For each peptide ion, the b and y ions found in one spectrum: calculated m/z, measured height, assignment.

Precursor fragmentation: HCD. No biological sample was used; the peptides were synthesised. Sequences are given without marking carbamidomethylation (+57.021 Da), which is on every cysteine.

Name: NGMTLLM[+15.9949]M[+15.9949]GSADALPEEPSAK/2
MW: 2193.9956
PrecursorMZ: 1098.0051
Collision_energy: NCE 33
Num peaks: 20
147.113 6 y1
172.072 6 b2
218.150 6 y2
303.112 9 b3
305.182 6 y3
402.235 65 y4
404.160 10 b4
517.244 4 b5
531.277 12 y5
660.320 4 y6
757.373 100 y7
777.363 3 b7
870.457 10 y8
941.494 8 y9
1056.521 6 y10
1127.558 6 y11
1214.590 7 y12
1271.611 19 y13
1418.647 4 y14
1565.682 3 y15

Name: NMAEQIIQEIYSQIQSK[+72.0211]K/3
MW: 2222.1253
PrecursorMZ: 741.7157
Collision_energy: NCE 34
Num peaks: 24
147.113 13 y1
246.091 42 b2
317.128 27 b3
338.205 3 y5^2+
347.229 26 y2
402.235 2 y6^2+
434.261 71 y3
446.170 18 b4
527.282 6 y8^2+
562.320 53 y4
574.229 41 b5
675.404 52 y5
687.313 70 b6
800.397 23 b7
803.462 24 y6
890.494 85 y7
928.456 7 b8
1053.557 100 y8
1057.498 33 b9
1166.642 19 y9
1170.582 6 b10
1295.684 16 y10
1423.743 10 y11
1536.827 5 y12

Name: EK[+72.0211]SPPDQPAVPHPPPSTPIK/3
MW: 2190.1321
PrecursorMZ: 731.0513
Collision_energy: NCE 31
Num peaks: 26
147.113 86 y1
209.103 3 b3^2+
330.166 48 b2
357.250 10 y3
417.198 28 b3
418.747 26 y8^2+
427.698 1 b7^2+
514.251 1 b4
561.277 15 b10^2+
585.338 30 y11^2+
611.304 16 b5
642.382 1 y6
669.382 27 y13^2+
726.330 3 b6
739.435 15 y7
790.925 7 y15^2+
836.488 54 y8
839.452 25 y16^2+
854.389 19 b7
887.978 100 y17^2+
931.494 29 y18^2+
966.479 14 b18^2+
1121.547 13 b10
1240.705 5 y12
1337.758 10 y13
1677.896 3 y16

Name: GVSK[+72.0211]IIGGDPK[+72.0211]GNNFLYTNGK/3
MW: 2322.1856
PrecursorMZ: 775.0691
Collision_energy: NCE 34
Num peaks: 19
147.113 29 y1
157.097 31 b2
204.134 50 y2
244.129 17 b3
318.177 58 y3
419.225 99 y4
444.245 38 b4
557.329 56 b5
564.278 11 y10^2+
582.288 98 y5
670.413 22 b6
695.372 61 y6
712.862 66 y12^2+
842.441 36 y7
899.483 15 b9
1070.526 17 y9
1127.548 100 y10
1327.664 16 y11
1424.717 16 y12

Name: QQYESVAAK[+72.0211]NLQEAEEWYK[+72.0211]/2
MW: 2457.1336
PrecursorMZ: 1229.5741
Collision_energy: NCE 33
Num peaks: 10
257.124 94 b2
697.319 100 y4
826.362 58 y5
897.399 82 y6
1026.442 77 y7
1267.584 55 y9
1381.627 86 y10
1581.743 56 y11
1652.780 76 y12
1723.817 56 y13

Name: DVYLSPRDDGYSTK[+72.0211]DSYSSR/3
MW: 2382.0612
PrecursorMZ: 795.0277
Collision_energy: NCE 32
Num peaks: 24
175.119 100 y1
215.103 53 b2
262.151 25 y2
349.183 48 y3
378.166 69 b3
491.250 24 b4
512.246 31 y4
531.249 11 b9^2+
599.278 85 y5
714.305 95 y6
719.310 3 y12^2+
831.436 4 b7
903.400 85 y15^2+
914.421 53 y7
946.463 7 b8
946.917 16 y16^2+
1003.458 13 y17^2+
1015.469 10 y8
1061.466 15 b18^2+
1061.490 15 b9
1102.501 21 y9
1118.511 11 b10
1322.586 23 y11
1469.654 22 b13

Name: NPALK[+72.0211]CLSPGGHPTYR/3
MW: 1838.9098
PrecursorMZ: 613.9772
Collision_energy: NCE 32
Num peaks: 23
175.119 72 y1
212.103 78 b2
268.645 4 y4^2+
283.140 49 b3
337.174 15 y5^2+
338.182 7 y2
396.224 17 b4
435.231 2 b7^2+
439.230 9 y3
442.722 55 y8^2+
486.238 42 y9^2+
536.283 100 y4
555.784 2 b10^2+
584.295 8 b11^2+
673.342 10 y5
722.854 20 y12^2+
730.363 14 y6
751.875 20 b14^2+
787.385 16 y7
884.437 96 y8
971.469 35 y9
1084.553 13 y10
1110.561 3 b10

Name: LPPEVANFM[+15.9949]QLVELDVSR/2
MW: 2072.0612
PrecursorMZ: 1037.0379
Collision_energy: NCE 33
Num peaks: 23
175.119 83 y1
211.144 75 b2
262.151 39 y2
308.197 9 b3
361.219 100 y3
437.239 26 b4
476.246 45 y4
536.308 13 b5
589.330 31 y5
607.345 12 b6
718.373 61 y6
817.441 54 y7
868.456 12 b8
930.525 60 y8
931.969 13 y16^2+
980.496 91 y17^2+
1058.584 50 y9
1205.620 29 y10
1352.688 18 y11
1466.731 33 y12
1537.768 43 y13
1636.836 11 y14
1862.932 35 y16

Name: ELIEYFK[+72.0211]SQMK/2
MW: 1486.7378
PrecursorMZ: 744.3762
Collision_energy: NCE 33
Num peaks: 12
147.113 19 y1
243.134 100 b2
278.153 11 y2
356.218 8 b3
406.212 5 y3
485.261 5 b4
493.244 43 y4
693.360 27 y5
840.428 25 y6
1003.492 26 y7
1132.534 18 y8
1245.618 6 y9

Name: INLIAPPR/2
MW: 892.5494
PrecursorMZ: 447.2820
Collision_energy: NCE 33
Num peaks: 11
175.119 12 y1
220.634 1 y4^2+
228.134 83 b2
272.172 6 y2
341.218 23 b3
369.224 34 y3
440.262 100 y4
454.302 1 b4
553.346 69 y5
666.430 54 y6
780.473 24 y7

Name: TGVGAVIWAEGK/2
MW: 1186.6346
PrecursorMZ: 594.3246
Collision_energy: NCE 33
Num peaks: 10
147.113 55 y1
159.076 3 b2
204.134 9 y2
258.145 100 b3
315.166 21 b4
333.177 21 y3
386.203 28 b5
485.272 16 b6
598.356 10 b7
703.377 10 y6

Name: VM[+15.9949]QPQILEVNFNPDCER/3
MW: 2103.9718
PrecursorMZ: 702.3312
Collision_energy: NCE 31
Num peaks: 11
175.119 61 y1
247.111 29 b2
304.162 7 y2
375.170 35 b3
472.222 8 b4
600.281 19 b5
713.365 100 b6
826.449 13 b7
955.492 22 b8
1054.560 3 b9
1168.603 7 b10